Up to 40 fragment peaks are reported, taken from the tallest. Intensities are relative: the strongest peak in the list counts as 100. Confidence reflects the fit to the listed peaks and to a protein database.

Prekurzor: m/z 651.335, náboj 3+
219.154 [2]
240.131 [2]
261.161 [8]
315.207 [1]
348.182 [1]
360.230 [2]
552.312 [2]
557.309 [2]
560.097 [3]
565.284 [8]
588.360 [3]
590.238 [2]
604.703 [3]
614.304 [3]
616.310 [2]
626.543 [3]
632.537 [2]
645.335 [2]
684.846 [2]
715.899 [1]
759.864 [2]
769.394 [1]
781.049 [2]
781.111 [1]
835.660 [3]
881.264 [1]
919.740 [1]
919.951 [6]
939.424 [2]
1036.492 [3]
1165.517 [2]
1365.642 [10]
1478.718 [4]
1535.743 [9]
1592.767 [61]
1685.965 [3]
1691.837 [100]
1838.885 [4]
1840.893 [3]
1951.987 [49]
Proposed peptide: LFVGGIK(lac)EDTEEHHLR (possible) or IFVGGIK(lac)EDTEEHHLR (unlikely)
Mass alone cannot separate the I and L versions.
Measured neutral mass: 1950.983 Da
Fragment ions for the first candidate:
261.161 b2
360.230 b3
645.335 prec-H2O³⁺
759.864 y12-NH3²⁺
919.951 y15²⁺
1036.492 y8
1165.517 y9
1365.642 y10
1478.718 y11
1535.743 y12
1592.767 y13
1691.837 y14
1838.885 y15
1951.987 prec

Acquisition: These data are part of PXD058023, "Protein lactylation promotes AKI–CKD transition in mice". Sample species: Mus musculus. Proteins were digested with trypsin. What were the spectra measured on? timsTOF Pro. Where isotope peaks gave a fragment's charge, it was converted to its singly charged m/z.